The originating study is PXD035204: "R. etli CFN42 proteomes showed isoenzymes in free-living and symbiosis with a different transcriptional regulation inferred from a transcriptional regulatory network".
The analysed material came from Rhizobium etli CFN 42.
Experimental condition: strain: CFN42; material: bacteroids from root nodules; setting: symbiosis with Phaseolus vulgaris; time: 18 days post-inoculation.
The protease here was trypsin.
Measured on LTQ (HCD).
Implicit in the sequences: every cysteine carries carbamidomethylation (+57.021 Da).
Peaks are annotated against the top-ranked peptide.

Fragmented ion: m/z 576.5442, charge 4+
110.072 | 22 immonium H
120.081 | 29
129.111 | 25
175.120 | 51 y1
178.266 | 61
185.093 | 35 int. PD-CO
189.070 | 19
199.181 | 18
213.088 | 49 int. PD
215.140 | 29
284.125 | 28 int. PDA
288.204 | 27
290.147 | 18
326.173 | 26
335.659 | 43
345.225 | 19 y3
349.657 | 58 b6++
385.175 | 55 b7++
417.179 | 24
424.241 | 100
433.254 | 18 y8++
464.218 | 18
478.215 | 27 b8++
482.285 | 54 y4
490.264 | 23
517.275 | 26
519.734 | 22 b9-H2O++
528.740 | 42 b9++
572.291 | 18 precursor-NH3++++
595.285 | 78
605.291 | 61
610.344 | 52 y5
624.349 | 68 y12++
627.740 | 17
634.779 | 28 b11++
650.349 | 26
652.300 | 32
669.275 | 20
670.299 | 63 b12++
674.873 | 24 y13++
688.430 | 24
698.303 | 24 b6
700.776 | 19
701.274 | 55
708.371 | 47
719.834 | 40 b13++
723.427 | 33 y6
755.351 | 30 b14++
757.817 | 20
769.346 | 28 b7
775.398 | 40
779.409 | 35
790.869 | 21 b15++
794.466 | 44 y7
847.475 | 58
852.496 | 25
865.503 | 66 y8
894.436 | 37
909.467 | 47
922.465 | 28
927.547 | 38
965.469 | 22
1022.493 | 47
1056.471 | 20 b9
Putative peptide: MRGESHAWTPDAVAALQHAVR, probability 99%
Modified residues: none | Calculated mass: 2302.1389 Da | Mass error: +3.8 ppm | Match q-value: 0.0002 | Protein match: Glutamate synthase [NADPH] large chain (gltB, Q2K4B4) | Measured neutral mass: 2302.148 Da | Residues the ladder does not order: M1-H6, P10-D11, A19-V20
Likely also present: MGADALGEFSR, 2+, precursor 577.27. Ions: 189.070 [b2], 595.285 [y5], 708.371 [y6], 779.409 [y7], 894.436 [y8], 965.469 [y9], 1022.493 [y10]